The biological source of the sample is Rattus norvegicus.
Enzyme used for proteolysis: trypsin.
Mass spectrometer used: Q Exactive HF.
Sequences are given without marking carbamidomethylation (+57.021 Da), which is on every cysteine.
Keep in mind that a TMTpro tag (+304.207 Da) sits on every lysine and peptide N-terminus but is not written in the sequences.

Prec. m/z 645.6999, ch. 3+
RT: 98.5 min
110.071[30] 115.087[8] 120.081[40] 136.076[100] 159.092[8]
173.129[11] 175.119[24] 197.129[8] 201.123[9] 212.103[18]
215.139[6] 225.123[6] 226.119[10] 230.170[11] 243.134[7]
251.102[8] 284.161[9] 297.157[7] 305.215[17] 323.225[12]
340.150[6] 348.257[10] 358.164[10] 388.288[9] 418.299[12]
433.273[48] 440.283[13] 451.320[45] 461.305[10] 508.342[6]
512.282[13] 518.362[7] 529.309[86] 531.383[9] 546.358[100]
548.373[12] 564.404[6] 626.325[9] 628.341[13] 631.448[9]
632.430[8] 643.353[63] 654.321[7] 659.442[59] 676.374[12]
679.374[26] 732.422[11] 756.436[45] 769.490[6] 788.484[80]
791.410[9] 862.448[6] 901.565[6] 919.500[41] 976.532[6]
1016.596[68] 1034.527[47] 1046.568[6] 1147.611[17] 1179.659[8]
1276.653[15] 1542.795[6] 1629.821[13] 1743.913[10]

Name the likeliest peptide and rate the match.
QLIELDYLNPGSIR
Chance of being right: 0.99

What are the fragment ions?
175.119 -> y1, 529.309 -> y5, 643.353 -> y6, 756.436 -> y7, 919.500 -> y8, 1034.527 -> y9, 1147.611 -> y10, 1276.653 -> y11, 433.273 -> b1, 546.358 -> b2, 659.442 -> b3, 788.484 -> b4, 901.565 -> b5, 1016.596 -> b6, 1179.659 -> b7, 512.282 -> y5-NH3, 626.325 -> y6-NH3, 518.362 -> a2, 631.448 -> a3, 173.129 -> int. SI-CO, 201.123 -> int. SI, 212.103 -> int. NP, 215.139 -> int. IE-CO, 225.123 -> int. IE-H2O, 243.134 -> int. IE, 136.076 -> immonium Y, 305.215 -> whole tag

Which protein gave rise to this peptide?
Probable ATP-dependent RNA helicase DDX20 (Ddx20, F1MAM8), residues 193 to 206.